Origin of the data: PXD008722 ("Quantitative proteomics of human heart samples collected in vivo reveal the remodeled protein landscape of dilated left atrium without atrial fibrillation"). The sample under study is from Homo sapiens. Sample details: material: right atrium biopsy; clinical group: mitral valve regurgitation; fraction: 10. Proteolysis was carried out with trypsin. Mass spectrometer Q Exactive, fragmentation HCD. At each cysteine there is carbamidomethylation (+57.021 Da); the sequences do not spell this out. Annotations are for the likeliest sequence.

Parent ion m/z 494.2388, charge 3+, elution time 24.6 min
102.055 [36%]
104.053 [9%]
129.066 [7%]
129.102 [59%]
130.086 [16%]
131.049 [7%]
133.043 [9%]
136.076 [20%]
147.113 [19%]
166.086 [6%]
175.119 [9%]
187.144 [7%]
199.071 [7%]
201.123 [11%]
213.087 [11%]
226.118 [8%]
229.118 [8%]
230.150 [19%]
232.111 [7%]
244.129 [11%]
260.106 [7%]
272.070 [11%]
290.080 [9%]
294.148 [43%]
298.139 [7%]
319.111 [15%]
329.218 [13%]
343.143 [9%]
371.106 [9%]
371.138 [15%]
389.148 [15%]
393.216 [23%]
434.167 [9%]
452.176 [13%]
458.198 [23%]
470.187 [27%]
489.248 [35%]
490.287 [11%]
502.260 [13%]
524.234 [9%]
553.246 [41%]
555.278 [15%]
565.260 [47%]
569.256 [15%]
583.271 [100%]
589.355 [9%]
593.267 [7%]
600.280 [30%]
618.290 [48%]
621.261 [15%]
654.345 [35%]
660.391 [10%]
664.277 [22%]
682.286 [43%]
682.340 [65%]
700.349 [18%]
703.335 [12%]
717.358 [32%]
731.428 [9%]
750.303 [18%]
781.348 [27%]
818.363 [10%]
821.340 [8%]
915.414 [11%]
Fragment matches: 102.055 -> a1, 104.053 -> Imm-M, 129.102 -> y1-H2O, 130.086 -> y1-NH3, 133.043 -> Imm-C(cam), 147.113 -> y1, 230.150 -> y2-CH4SO, 294.148 -> y2, 329.218 -> y3-CH4SO, 371.138 -> int(VEC-H2O), 389.148 -> int(VEC), 393.216 -> y3, 470.187 -> b4-H2O, 489.248 -> y4-CH4SO, 553.246 -> y4, 583.271 -> b5-H2O, 618.290 -> y5-CH4SO, 664.277 -> y5-H2O, 682.286 -> y5, 682.340 -> b6-H2O, 700.349 -> b6, 717.358 -> y6-CH4SO
Suggested sequence: EDDKLVVECVM(ox)K [99%]
Calculated monoisotopic mass: 1479.6949 Da | Explained intensity: 57% | Neutral mass: 1479.695 Da | Order taken from the database: E1-V6